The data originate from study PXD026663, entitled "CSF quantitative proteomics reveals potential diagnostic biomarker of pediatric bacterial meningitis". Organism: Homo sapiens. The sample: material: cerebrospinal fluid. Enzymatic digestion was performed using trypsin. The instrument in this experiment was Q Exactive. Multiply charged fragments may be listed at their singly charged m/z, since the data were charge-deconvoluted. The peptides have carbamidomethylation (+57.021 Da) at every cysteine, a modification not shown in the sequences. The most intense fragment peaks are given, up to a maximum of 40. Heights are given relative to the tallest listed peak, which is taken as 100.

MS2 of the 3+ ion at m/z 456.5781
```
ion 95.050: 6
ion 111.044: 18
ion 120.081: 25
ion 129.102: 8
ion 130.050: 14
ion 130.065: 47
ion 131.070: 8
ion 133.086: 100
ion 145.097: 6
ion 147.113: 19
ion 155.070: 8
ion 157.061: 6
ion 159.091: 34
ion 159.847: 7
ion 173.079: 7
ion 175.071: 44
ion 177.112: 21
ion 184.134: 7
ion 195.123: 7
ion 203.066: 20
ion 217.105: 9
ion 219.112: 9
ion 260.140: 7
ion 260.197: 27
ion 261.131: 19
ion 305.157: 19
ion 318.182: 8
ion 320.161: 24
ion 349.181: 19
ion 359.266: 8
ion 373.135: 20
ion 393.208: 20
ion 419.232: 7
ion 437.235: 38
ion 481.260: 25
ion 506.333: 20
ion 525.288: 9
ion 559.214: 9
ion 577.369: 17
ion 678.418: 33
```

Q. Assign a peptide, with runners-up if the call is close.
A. DSSTWLTAFVLK
Probability: 0.99

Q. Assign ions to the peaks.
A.
120.08 imm(F)
129.10 y1-H2O
147.11 y1
159.09 imm(W)
175.07 a2
203.07 b2
260.20 y2
318.18 int. AFV
320.16 int. TAF
359.27 y3
373.14 b4-H2O
419.23 int. TAFV
506.33 y4
559.21 b5-H2O
577.37 y5
678.42 y6

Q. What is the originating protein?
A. Complement C4-A (C4A, P0C0L4), residues 1073 to 1084.

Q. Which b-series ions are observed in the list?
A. b2.

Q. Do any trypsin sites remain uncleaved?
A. None were missed.

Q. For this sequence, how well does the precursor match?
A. Computed m/z 456.5784, giving -0.6 ppm error.